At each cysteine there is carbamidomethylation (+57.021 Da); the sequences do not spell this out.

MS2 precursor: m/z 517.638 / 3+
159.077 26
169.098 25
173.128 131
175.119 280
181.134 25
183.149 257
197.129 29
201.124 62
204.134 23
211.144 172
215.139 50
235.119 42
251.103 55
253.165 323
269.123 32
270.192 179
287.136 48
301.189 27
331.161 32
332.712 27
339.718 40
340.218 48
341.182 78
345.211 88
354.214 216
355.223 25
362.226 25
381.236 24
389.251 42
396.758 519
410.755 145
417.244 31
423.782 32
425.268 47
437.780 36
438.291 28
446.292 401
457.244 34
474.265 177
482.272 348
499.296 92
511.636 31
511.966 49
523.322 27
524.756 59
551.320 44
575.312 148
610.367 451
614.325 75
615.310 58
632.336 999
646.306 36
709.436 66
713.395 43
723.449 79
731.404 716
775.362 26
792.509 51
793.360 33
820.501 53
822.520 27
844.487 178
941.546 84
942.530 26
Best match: LRPDKPLVGTGIER
Confidence: 0.99
Modified residues: none
Elemental formula: C68H119N21O20
Intensity explained: 70%
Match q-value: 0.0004
From protein: DNA-directed RNA polymerase subunit beta (rpoB, Q1LI20)
Specificity: one end was not made by the enzyme
Order not shown by the fragments: L1-R2, P3-D4, I12-E13
Marked peaks:
159.077 internal GT
175.119 y1
183.149 internal PL-CO
211.144 internal PL
253.165 b2-NH3
270.192 b2
287.136 y2-NH3
341.182 internal PDK
345.211 b6-H2O++
354.214 b6++
410.755 b7++
417.244 y3
457.244 y4-NH3
474.265 y4
482.272 b4
511.636 parent-H2O+++
511.966 parent-NH3+++
551.320 internal PDKPL
575.312 y5
610.367 b5
614.325 y6-H2O
615.310 y6-NH3
632.336 y6
713.395 y7-H2O
731.404 y7
792.509 a7
820.501 b7
844.487 y8
941.546 y9

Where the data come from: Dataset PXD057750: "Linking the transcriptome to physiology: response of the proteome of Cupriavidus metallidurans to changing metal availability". Sample origin: Cupriavidus metallidurans CH34. The peptides come from proteins digested with trypsin. Run on Orbitrap Exploris 480, fragmented with HCD.